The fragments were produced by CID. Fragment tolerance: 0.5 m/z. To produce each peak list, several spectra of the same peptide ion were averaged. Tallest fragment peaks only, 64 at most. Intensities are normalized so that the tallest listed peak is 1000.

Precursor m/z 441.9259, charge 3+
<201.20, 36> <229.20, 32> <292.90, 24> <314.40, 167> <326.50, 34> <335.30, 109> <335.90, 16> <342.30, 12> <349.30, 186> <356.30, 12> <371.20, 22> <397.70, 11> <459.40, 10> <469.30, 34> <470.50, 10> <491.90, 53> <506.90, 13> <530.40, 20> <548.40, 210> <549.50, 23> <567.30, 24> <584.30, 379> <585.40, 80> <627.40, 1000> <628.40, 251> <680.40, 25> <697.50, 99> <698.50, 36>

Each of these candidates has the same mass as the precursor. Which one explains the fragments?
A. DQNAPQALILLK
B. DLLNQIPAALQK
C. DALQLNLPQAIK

Best fit: B
b and y ions matched in the spectrum: 1 for A, 11 for B and 2 for C.

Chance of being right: 99%
Labelled peaks: 459.40 is y4, 530.40 is y5, 627.40 is y6, 314.40 is y6 2+, 491.90 is y9 2+, 548.40 is y10 2+, 229.20 is b2, 342.30 is b3, 584.30 is b5, 697.50 is b6, 349.30 is b6 2+, 567.30 is b5-NH3, 680.40 is b6-NH3, 201.20 is a2, 585.40 is b5 M+1, 628.40 is y6 M+1, 698.50 is b6 M+1